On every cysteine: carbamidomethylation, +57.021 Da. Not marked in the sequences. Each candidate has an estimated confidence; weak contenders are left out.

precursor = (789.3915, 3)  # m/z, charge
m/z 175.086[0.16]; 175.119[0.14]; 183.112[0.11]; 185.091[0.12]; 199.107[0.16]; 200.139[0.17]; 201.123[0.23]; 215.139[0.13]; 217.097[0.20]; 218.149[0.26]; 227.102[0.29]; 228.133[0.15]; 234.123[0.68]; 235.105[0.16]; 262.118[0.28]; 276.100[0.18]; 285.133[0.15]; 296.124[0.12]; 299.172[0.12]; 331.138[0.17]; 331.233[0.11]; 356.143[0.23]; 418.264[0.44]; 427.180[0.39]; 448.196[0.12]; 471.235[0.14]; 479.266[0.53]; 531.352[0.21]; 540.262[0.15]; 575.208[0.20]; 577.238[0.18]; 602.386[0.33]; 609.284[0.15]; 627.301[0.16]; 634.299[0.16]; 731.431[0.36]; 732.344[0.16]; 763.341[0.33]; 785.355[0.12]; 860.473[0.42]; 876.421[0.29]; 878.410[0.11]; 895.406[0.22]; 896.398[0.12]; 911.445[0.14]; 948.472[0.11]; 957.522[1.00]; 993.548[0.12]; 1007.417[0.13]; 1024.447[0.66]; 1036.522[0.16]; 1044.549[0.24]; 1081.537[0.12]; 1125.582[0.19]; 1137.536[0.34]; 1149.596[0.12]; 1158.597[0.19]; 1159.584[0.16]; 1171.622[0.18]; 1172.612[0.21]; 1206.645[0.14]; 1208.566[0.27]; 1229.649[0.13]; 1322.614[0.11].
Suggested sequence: NFSVFHYEIANSPEEAISLAK
Confidence: 99%
Molecular formula: C108H160N26O34
Intensity explained: 70%
Bonds covered: 15 of 20
Protein's organism: Homo sapiens
Measured neutral mass: 2365.153 Da
Peptide ends: one end was not made by the enzyme
Residues the ladder does not order: N1-F2, S3-H6, A20-K21
Peak annotations:
218.149  y2+
331.233  y3+
418.264  y4+
531.352  y5+
602.386  y6+
731.431  y7+
860.473  y8+
957.522  y9+
479.266  y9++
1044.549  y10+
1158.597  y11+
262.118  b2+
732.344  b6+
895.406  b7+
1024.447  b8+
1137.536  b9+
1208.566  b10+
1322.614  b11+
200.139  y2-H2O+
201.123  y2-NH3+
331.138  b3-H2O+
1007.417  b8-NH3+
234.123  a2+
185.091  int SP
199.107  int PE-CO
217.097  int FS-H2O
227.102  int PE
235.105  int FS
285.133  int FH
299.172  int IAN
356.143  int PEE
427.180  int PEEA
448.196  int FHY
471.235  int SVFH
540.262  int PEEAI
577.238  int FHYE
627.301  int PEEAIS

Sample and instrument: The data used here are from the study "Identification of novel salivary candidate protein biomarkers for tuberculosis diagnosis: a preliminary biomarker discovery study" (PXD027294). The sample derives from Homo sapiens. Sample conditions: material: saliva. Proteins were digested with trypsin. Data were collected with HCD fragmentation on Q Exactive.